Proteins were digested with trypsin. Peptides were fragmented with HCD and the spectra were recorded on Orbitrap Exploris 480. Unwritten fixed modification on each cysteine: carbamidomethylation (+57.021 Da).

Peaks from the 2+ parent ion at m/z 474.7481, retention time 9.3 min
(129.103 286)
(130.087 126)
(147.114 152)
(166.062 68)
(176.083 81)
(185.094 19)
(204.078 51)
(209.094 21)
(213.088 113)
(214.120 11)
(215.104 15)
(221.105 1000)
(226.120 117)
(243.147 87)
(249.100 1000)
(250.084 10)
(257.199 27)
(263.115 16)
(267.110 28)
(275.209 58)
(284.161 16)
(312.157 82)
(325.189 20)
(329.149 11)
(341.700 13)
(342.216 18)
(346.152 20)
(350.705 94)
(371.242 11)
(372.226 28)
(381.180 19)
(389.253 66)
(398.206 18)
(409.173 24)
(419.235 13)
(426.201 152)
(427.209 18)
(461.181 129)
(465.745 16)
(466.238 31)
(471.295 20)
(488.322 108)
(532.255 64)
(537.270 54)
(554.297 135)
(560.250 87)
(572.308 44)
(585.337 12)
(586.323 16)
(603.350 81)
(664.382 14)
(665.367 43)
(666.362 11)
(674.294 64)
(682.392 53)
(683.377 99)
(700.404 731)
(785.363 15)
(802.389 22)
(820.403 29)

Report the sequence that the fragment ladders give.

Given a precursor m/z of 474.7481 and a charge of 2+, the neutral mass equals 947.482 Da.

y series | from C-terminus | start H2O + H+ (19.018):
y1 147.114: +128.096 = K
y2 275.209: +128.095 = K
y3 389.253: +114.044 = N
y4 488.322: +99.069 = V
y5 603.350: +115.028 = D
y6 700.404: +97.054 = P
How far from the last y ion to MH+? 248.08 = possibly M(+15.99) + T (order not shown)

b series, read from the N-terminus, starting from a proton (1.007):
b2 249.100: +248.093 = possibly M(+15.99) + T (order not shown)
b3 346.152: +97.052 = P
b4 461.181: +115.029 = D
b5 560.250: +99.069 = V
b6 674.294: +114.044 = N
b7 802.389: +128.095 = K
Difference between MH+ less water and the last b ion: 128.09 = K

Sequence with mass gaps: <248.093>PDVNKK.

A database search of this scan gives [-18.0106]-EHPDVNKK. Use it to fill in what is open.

248.093 = [-18.0106]-EH (calculated 248.091)
Total: 947.482 Da calculated, 947.482 Da from the precursor.

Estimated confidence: highly likely
Annotated peaks:
129.103,y1-H2O
130.087,y1-NH3
147.114,y1
185.094,internal PD-CO
213.088,internal PD
214.120,internal VN
215.104,internal DV
221.105,a2
243.147,internal NK
249.100,b2
257.199,y2-H2O
275.209,y2
312.157,internal PDV
329.149,internal DVN
341.700,y6-H2O++
342.216,internal VNK
346.152,b3
350.705,y6++
371.242,y3-H2O
372.226,y3-NH3
389.253,y3
419.235,y7++
426.201,internal PDVN
461.181,b4
465.745,precursor-H2O++
466.238,precursor-NH3++
471.295,y4-NH3
488.322,y4
532.255,a5
554.297,internal PDVNK
560.250,b5
585.337,y5-H2O
586.323,y5-NH3
603.350,y5
674.294,b6
682.392,y6-H2O
683.377,y6-NH3
700.404,y6
785.363,b7-NH3
802.389,b7